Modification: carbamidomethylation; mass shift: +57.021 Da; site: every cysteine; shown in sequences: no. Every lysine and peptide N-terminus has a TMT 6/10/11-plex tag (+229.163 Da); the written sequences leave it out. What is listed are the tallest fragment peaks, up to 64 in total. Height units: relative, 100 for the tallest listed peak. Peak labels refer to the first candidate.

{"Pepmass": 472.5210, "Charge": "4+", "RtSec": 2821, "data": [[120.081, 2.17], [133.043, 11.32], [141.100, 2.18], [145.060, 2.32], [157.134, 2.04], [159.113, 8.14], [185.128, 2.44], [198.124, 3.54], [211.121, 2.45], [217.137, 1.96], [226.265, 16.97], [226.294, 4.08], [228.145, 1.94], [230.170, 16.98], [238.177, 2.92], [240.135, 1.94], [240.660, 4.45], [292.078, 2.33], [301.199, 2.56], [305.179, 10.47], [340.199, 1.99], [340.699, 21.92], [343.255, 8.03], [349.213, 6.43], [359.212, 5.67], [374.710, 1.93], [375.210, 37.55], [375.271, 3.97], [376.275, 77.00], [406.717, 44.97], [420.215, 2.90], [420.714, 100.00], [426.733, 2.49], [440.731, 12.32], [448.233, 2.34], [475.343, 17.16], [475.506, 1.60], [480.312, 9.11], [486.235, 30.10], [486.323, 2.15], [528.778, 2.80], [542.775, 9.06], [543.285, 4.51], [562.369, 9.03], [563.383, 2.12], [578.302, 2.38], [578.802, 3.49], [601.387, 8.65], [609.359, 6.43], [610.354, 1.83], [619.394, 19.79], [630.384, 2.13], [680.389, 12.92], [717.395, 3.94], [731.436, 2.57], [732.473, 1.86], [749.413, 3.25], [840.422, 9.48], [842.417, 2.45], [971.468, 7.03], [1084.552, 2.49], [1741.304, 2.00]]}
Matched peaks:
immonium C(cam) 133.04
internal GS 145.06
internal LA-28 157.13
internal LA 185.13
intact tag 230.17
y2^2 238.18
b2^2 240.66
internal CM 292.08
y4-18^2 301.20
b3^2 305.18
b4^2 340.70
b1 343.26
y1 376.28
b5^2 420.71
y2 475.34
b2 480.31
b6^2 486.24
b7^2 542.78
y3 562.37
b8^2 578.30
y4-18 601.39
b3 609.36
y4 619.39
b4 680.39
y5 732.47
b5 840.42
b6 971.47
b7 1084.55
Peptide matches:
1) IHEACMLALGSVK (almost certain)
Mass error: +1.3 ppm
Matched intensity: 67%
Bond coverage: 12 of 12
From protein: Importin-9 (IPO9, Q96P70)
Residues: 446-458
Taxon: Homo sapiens
Order taken from the database: none

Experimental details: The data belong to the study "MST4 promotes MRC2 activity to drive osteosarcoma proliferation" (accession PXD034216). The analysed material came from Homo sapiens. Experimental condition: strain: SaOS-2; material: osteosarcoma cells; tmt mix: MST4 overexpression and empty vector control, three replicates each. Protease used: trypsin. Tandem mass spectra were obtained on Orbitrap Fusion by means of HCD fragmentation.